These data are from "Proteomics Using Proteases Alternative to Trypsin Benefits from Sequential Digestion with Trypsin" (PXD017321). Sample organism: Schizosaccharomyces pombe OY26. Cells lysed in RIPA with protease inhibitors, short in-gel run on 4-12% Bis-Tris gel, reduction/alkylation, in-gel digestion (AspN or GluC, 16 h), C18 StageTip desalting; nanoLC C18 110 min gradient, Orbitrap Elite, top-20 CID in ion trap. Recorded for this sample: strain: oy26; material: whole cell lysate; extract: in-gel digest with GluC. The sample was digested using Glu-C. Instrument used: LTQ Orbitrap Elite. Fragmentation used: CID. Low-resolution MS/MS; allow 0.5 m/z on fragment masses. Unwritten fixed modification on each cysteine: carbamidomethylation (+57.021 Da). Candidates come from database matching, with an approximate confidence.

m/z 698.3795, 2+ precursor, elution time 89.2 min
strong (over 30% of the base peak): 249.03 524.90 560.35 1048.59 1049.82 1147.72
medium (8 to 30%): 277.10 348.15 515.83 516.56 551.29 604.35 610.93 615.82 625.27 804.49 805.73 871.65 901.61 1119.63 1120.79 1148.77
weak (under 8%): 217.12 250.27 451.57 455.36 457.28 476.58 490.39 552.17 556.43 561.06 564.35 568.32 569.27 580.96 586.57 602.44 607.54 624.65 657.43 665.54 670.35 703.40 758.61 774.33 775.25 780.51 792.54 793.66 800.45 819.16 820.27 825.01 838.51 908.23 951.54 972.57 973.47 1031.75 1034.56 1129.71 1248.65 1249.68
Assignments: y2 (249.03), y4 (490.39), y5 (604.35), y6 (703.40), y7 (804.49), y8 (951.54), y9 (1048.59), y9++ (524.90), y10 (1119.63), y10++ (560.35), b2 (277.10), b3 (348.15), b7 (792.54), b9 (1034.56), b10 (1147.72), b11 (1248.65), y9-H2O++ (515.83), y10-H2O++ (551.29), b10-H2O (1129.71), a5 (564.35), b7 M+1 (793.66), y10 M+1 (1120.79), b10 M+1 (1148.77), b11 M+1 (1249.68)
Interpretation: IYAPFTVNKITE
Confidence in the match: confident
Other contenders: nothing close
Precursor mass error: -0.1 ppm; Matched intensity: 67%; Organism: Schizosaccharomyces pombe; Neutral mass: 1394.744 Da